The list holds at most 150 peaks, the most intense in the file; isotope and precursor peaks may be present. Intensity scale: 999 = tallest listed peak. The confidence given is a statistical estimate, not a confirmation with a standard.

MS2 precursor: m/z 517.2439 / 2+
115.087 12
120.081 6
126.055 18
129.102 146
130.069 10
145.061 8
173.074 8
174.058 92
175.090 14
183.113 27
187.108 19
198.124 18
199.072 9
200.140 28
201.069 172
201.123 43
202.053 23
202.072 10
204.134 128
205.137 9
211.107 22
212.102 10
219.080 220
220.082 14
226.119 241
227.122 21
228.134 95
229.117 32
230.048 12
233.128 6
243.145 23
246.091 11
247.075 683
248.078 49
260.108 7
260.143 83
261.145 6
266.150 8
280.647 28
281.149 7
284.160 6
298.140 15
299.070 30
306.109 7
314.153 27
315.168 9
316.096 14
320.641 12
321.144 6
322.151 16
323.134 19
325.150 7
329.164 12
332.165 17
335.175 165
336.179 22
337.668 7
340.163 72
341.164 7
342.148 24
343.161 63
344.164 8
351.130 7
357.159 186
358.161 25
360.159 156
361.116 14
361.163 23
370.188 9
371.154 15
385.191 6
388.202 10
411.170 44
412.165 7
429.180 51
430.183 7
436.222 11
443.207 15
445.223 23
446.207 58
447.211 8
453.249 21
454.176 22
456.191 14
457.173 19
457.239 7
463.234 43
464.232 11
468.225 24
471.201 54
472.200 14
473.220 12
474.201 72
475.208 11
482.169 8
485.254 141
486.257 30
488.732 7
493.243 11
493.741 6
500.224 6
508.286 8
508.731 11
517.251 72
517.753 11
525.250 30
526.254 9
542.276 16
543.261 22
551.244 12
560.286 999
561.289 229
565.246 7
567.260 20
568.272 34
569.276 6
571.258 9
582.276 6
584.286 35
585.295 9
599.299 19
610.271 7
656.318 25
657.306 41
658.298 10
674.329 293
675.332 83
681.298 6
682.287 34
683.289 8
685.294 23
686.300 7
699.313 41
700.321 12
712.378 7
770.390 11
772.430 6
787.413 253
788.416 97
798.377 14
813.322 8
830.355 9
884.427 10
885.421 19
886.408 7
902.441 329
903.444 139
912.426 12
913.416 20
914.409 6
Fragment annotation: y2 +KG (204.134), y3 +M (335.175), y4 +Q (463.234), y5 +P (560.286), y5++ (280.647), y6 +N (674.329), y6++ (337.668), y7 +L (787.413), y8 +D (902.441), b2 +MD (247.075), b3 +L (360.159), b4 +N (474.201), b5 +P (571.258), b6 +Q (699.313), b7 +M (830.355), y2-NH3 (187.108), y4-H2O (445.223), y4-NH3 (446.207), y5-NH3 (543.261), y6-NH3 (657.306), y7-NH3 (770.390), y8-H2O (884.427), y8-NH3 (885.421), y8-NH3++ (443.207), b3-H2O (342.148), b4-H2O (456.191), b4-NH3 (457.173), b6-H2O (681.298), b6-NH3 (682.287), b7-NH3 (813.322), a2 (219.080), a3 (332.165), p-NH3++ (508.731), int PQ-CO (198.124), int LN-CO (200.140), int DL-CO (201.123), int NP (212.102), int PQ (226.119), int LN (228.134), int DL (229.117), int QM (260.108), int MK (260.143), int NPQ (340.163), int DLN (343.161), int PQM (357.159), int QMK (388.202), int LNPQ (453.249), int NPQM (471.201), int PQMK (485.254), y2 isotope (205.137), a2 isotope (220.082), int PQ isotope (227.122), b2 isotope (248.078), int MK isotope (261.145), y5++ isotope (281.149), y3 isotope (336.179), int NPQ isotope (341.164), int DLN isotope (344.164), int PQM isotope (358.161), b3 isotope (361.163), y4-NH3 isotope (447.211), b4 isotope (475.208), int PQMK isotope (486.257), y5 isotope (561.289), y6 isotope (675.332), b6-NH3 isotope (683.289), b6 isotope (700.321), y7 isotope (788.416), y8 isotope (903.444)
Match: MDLNPQMKG (99%)
Molecular formula: C42H72N12O14S2
Theoretical neutral mass: 1032.4732 Da
Error: +0.0 ppm
Explained intensity: 79%
Backbone bonds with an ion: 7 of 8
Order not shown by the fragments: K8-G9

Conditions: Precursor fragmentation: HCD. No biological sample was used; the peptides were synthesised.